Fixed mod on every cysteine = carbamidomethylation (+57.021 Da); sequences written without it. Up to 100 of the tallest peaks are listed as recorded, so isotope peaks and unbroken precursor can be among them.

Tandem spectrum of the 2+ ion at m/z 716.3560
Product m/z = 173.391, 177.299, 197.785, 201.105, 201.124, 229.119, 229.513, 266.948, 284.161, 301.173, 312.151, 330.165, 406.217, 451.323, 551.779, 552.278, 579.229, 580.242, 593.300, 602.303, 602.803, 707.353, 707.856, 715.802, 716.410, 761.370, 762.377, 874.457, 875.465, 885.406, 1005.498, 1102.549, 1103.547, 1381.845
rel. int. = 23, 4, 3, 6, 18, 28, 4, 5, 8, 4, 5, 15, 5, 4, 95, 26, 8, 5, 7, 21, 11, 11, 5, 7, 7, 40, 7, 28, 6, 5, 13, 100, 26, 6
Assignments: {"761.370": "y7", "874.457": "y8", "1005.498": "y9", "1102.549": "y10", "551.779": "y10++", "602.303": "y11++", "229.119": "b2", "330.165": "b3", "593.300": "y11-H2O++", "201.124": "a2", "707.353": "prec-H2O++", "552.278": "y10++ isotope", "602.803": "y11++ isotope", "707.856": "prec-H2O++ isotope", "762.377": "y7 isotope", "875.465": "y8 isotope", "1103.547": "y10 isotope"}
Sequence: DLTPMIGQ[Deamidated]DIEAK, 80%

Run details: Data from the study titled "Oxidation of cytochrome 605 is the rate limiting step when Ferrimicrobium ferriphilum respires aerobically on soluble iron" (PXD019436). The sample originates from Ferrimicrobium acidiphilum DSM 19497. The sample: run type: fraction series; strain: DSM 19497; material: cells; fraction: basic reverse phase fraction 05. Protease for the digest: trypsin. Spectra were acquired by HCD fragmentation; the instrument was Orbitrap Fusion.